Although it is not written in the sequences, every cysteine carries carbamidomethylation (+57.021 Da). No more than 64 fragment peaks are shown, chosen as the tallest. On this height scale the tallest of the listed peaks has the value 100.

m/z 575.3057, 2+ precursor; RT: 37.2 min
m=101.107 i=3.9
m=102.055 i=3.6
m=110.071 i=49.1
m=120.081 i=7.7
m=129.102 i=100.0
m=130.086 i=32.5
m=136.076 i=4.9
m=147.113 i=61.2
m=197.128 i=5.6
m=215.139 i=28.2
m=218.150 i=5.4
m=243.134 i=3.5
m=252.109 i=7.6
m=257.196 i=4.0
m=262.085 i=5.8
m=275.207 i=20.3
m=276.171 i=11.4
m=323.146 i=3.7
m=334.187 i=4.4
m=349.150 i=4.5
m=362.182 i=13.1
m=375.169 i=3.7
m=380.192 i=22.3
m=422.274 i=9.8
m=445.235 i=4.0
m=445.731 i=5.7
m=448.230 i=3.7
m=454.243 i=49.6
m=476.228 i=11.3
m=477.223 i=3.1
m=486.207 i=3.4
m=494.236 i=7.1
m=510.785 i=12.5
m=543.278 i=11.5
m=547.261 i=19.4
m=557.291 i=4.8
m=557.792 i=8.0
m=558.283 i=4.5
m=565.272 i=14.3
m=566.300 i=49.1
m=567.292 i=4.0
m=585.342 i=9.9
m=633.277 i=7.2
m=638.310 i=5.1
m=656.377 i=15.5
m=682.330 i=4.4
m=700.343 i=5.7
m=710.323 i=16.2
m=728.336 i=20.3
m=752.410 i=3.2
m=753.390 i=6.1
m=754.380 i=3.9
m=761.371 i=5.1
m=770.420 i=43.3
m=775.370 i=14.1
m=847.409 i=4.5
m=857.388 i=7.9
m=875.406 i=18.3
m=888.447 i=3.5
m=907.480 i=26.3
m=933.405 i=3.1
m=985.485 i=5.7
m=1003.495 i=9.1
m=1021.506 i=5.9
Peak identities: 101.11 (immonium K), 102.06 (a1), 110.07 (immonium H), 120.08 (immonium F), 129.10 (y1-H2O), 130.09 (y1-NH3), 136.08 (immonium Y), 147.11 (y1), 215.14 (a2), 243.13 (b2), 252.11 (internal HN), 257.20 (y2-H2O), 275.21 (y2), 276.17 (internal FK), 323.15 (internal HNA), 349.15 (internal NAY), 362.18 (b3-H2O), 380.19 (b3), 422.27 (y3), 445.73 (y7-NH3(2+)), 454.24 (y7(2+)), 476.23 (b4-H2O), 486.21 (internal HNAY), 494.24 (b4), 510.79 (y8(2+)), 547.26 (b5-H2O), 565.27 (b5), 566.30 (p-H2O(2+)), 585.34 (y4), 656.38 (y5), 700.34 (a6), 710.32 (b6-H2O), 728.34 (b6), 753.39 (y6-NH3), 770.42 (y6), 847.41 (a7), 857.39 (b7-H2O), 875.41 (b7), 907.48 (y7), 985.49 (b8-H2O), 1003.50 (b8)
Leading candidate: ELHNAYFKK
Certainty: very strong, 99%
Molecular formula: C54H80N14O14
Mass error: -0.9 ppm
Matched intensity: 86%
Bond coverage: 8 of 8
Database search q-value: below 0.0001
Order taken from the database: none

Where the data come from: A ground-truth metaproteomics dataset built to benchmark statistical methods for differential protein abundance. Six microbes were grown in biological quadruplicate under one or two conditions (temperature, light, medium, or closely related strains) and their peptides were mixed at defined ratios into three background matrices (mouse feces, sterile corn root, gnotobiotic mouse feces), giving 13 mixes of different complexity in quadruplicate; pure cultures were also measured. Proteolysis was carried out with trypsin. Note that the data were acquired on Orbitrap Exploris 480 with HCD fragmentation.